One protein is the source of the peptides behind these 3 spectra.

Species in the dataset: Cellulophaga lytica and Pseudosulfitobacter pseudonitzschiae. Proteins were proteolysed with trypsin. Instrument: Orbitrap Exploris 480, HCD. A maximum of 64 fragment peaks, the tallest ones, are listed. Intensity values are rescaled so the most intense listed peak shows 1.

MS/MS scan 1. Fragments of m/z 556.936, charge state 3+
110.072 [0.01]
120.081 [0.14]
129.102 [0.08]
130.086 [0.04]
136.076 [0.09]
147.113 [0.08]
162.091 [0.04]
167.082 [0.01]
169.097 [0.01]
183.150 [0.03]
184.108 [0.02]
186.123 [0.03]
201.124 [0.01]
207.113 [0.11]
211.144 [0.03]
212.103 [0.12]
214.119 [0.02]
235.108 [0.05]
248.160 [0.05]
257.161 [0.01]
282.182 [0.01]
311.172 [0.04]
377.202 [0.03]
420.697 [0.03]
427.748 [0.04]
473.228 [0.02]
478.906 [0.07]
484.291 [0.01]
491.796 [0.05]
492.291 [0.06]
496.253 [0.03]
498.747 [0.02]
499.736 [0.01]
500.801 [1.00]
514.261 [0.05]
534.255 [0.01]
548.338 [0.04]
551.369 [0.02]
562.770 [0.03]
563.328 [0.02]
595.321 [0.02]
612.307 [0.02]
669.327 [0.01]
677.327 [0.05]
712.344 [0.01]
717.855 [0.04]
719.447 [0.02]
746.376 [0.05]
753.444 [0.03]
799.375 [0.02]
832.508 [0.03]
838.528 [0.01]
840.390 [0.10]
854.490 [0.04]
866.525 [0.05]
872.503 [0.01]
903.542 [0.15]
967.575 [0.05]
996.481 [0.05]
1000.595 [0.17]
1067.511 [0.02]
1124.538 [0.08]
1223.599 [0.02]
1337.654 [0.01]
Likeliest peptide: FSPNVGAGVYYHTEK, probability 0.90
Peak labels:
immonium H: 110.072
immonium F: 120.081
y1-H2O: 129.102
y1-NH3: 130.086
immonium Y: 136.076
y1: 147.113
a2: 207.113
b2: 235.108
PNV internal: 311.172
y3: 377.202
y6(2+): 420.697
y13(3+): 478.906
y4-H2O: 496.253
y8(2+): 498.747
y4: 514.261
y9(2+): 534.255
y10(2+): 562.770
y11(2+): 612.307
y12(2+): 669.327
y5: 677.327
b8-H2O: 712.344
y13(2+): 717.855
y6: 840.390
y8: 996.481
y9: 1067.511
y10: 1124.538
y11: 1223.599
y12: 1337.654

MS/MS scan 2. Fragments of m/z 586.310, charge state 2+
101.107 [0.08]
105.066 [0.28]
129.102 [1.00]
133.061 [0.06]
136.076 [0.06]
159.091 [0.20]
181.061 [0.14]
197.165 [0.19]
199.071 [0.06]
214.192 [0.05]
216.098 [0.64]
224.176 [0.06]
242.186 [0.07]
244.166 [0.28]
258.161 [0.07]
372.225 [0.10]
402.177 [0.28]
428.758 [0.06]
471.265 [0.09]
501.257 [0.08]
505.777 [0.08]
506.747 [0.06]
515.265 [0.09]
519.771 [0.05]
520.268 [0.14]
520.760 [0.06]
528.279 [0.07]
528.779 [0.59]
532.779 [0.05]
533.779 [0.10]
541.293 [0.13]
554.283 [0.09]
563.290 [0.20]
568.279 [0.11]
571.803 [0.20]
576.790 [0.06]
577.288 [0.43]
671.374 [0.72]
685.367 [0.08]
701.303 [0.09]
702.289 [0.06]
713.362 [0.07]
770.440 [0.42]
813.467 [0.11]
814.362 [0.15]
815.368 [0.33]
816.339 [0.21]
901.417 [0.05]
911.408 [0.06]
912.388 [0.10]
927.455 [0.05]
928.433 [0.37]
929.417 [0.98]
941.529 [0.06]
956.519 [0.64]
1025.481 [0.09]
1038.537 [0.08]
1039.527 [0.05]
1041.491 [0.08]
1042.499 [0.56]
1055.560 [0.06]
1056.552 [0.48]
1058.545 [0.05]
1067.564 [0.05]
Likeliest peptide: SQWVGLEGAPK, probability 0.99
Peak labels:
immonium K: 101.107
y1-H2O: 129.102
immonium W: 159.091
b2-NH3: 199.071
b2: 216.098
y2: 244.166
y4: 372.225
b3: 402.177
y7: 671.374
y8: 770.440
y9: 956.519

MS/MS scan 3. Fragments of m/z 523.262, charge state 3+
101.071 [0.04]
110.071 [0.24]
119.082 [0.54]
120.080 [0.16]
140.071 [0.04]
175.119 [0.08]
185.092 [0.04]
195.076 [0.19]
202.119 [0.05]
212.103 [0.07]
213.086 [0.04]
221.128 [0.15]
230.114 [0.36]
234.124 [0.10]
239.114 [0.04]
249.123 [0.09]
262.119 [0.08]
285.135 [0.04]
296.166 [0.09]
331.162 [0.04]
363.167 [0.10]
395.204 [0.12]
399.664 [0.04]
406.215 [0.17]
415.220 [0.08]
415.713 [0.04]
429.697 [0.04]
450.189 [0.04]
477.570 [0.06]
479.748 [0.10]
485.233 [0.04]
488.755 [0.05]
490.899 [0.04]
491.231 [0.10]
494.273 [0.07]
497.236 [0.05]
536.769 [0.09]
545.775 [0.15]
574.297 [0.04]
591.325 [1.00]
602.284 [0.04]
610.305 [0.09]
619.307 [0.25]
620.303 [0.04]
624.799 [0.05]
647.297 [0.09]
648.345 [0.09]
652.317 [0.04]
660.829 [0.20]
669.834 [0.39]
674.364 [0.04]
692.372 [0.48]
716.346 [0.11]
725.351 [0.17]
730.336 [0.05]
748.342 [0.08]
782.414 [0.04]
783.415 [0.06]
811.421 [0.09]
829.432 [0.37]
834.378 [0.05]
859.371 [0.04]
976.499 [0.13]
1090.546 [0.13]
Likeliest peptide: TQTFNFHTPVGYR, probability 0.99
Peak labels:
immonium Q: 101.071
immonium H: 110.071
immonium F: 120.080
y1: 175.119
a2: 202.119
b2-H2O: 212.103
b2-NH3: 213.086
TF-CO internal: 221.128
b2: 230.114
FN-CO internal: 234.124
HT internal: 239.114
TF internal: 249.123
FN internal: 262.119
FH internal: 285.135
y5(2+): 296.166
b3: 331.162
TFN internal: 363.167
y3: 395.204
y7-H2O(2+): 406.215
y7(2+): 415.220
b7-H2O(2+): 429.697
y8-H2O(2+): 479.748
y8(2+): 488.755
y4: 494.273
y9-H2O(2+): 536.769
y9(2+): 545.775
y5-NH3: 574.297
y5: 591.325
y10-H2O(2+): 610.305
y10(2+): 619.307
y11-H2O(2+): 660.829
y11(2+): 669.834
y6-H2O: 674.364
y6: 692.372
y12-NH3(2+): 725.351
y7-H2O: 811.421
y7: 829.432
b7-NH3: 859.371
y8: 976.499
y9: 1090.546

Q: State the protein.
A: Putative membrane protein (Celly_0514, F0RA20, Cellulophaga lytica).

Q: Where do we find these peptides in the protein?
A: SQWVGLEGAPK (62-72), TQTFNFHTPVGYR (73-85), FSPNVGAGVYYHTEK (160-174).

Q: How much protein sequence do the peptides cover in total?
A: The protein has 317 residues and they cover 39 of them (12%).